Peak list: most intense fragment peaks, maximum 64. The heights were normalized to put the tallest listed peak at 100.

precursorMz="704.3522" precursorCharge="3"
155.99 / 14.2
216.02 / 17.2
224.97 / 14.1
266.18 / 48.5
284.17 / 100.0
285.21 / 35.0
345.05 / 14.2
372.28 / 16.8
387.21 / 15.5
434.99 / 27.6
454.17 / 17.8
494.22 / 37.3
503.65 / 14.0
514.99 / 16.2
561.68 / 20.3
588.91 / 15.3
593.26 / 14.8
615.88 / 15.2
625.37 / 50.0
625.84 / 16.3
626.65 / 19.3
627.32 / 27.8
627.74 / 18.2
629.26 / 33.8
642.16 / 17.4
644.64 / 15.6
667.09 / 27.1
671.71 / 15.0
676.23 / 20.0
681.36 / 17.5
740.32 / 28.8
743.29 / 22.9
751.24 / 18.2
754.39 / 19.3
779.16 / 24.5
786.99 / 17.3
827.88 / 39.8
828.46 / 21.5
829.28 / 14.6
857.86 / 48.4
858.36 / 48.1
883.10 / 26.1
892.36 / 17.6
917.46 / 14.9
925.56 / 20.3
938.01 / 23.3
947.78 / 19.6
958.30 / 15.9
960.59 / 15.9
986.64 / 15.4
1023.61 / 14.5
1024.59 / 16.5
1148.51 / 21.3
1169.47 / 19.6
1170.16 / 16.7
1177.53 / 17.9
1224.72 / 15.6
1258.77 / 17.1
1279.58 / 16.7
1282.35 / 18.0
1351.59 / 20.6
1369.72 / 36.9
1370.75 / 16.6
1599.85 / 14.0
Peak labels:
284.17  y2 +HK
627.32  y5 +DLD
740.32  y6 +L
925.56  y7 +K(cam)
642.16  y10++ +LED
1369.72  y11 +S
827.88  y13++ +FH
892.36  y14++ +E
743.29  b12++
1599.85  b13 +D
266.18  y2-H2O
883.10  y14-H2O++
1169.47  y9 or b10-NH3
1370.75  y11 M+1
Rank 1: LSQEFHSLEDK(cam)LDLDHK (about even, 40%); else LSQEFHSLED(cam)KLDLDHK (less likely, 20%); else LSQEFHSLE(cam)DKLDLDHK (less likely, 15%); else another sequence or form (less likely, 25%)
The site of the modification is ambiguous.
Measured neutral mass: 2110.035 Da

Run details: Proteolytic enzyme: trypsin. Fragmentation | HCD. Fragment masses are of low resolution, good to about 0.5 m/z.